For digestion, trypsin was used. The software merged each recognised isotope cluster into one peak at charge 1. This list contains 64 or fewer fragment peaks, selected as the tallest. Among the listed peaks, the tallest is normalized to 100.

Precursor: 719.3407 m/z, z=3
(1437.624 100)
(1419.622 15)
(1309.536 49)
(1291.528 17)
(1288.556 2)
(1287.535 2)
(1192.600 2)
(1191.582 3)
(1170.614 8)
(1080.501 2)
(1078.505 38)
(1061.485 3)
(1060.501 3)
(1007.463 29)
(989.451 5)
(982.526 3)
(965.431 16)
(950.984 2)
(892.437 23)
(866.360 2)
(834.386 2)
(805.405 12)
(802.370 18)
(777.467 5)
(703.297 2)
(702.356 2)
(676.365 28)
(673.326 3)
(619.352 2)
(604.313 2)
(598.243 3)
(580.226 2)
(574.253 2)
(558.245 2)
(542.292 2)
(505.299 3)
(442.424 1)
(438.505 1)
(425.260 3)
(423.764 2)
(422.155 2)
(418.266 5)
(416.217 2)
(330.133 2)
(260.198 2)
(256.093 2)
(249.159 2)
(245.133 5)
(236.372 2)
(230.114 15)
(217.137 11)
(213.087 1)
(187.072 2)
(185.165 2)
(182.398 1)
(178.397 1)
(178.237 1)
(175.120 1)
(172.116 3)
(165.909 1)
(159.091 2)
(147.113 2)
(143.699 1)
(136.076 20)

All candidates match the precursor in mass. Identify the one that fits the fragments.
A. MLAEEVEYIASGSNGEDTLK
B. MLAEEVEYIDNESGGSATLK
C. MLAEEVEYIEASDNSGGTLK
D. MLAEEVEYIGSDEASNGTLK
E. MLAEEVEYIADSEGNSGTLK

Select E (MLAEEVEYIADSEGNSGTLK). b and y ions that find a matching peak: 10 for A, 9 for B, 11 for C, 11 for D and 16 for E.

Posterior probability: 0.99
Peaks accounted for: 136.076 (Y immonium), 147.113 (y1), 187.072 (internal AD), 217.137 (a2), 245.133 (b2), 260.198 (y2), 330.133 (internal AEE), 418.266 (y4), 505.299 (y5), 574.253 (b5), 619.352 (y6), 673.326 (b6), 676.365 (y7), 802.370 (b7), 805.405 (y8), 892.437 (y9), 965.431 (b8), 989.451 (y10-H2O), 1007.463 (y10), 1060.501 (b9-H2O), 1061.485 (y11-NH3), 1078.505 (b9), 1191.582 (y12)